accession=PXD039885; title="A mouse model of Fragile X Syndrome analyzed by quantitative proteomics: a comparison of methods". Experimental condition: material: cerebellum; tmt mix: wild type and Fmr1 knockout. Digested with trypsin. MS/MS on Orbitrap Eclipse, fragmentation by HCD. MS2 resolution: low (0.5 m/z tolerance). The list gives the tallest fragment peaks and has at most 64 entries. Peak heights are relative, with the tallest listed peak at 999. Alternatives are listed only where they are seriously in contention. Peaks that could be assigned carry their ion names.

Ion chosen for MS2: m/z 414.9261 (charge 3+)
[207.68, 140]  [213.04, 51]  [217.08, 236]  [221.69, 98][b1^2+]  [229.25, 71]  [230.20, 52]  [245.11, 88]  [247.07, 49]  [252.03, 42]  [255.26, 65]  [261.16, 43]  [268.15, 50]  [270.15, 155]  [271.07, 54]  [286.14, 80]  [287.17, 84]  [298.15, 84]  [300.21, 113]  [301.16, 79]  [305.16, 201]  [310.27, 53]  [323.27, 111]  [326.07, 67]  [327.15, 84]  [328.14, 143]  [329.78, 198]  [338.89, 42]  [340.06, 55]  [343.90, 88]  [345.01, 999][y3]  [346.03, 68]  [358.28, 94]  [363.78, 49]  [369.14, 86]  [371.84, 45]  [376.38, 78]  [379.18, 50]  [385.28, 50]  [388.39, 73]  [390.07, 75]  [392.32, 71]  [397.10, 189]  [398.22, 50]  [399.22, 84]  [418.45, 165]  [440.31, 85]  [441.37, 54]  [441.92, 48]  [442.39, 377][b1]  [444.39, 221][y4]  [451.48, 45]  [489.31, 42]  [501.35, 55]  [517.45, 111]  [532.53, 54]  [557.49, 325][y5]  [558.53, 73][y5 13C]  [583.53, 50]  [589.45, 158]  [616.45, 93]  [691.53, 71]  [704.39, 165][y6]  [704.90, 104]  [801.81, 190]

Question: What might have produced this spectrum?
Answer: {"(tmtpro)-HPFLVGLR": "95%"}

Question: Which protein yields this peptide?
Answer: Serine/threonine-protein kinase Sgk2 (Sgk2, Q9QZS5), residues 93 to 100.

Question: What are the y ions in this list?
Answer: y3, y4, y5 and y6.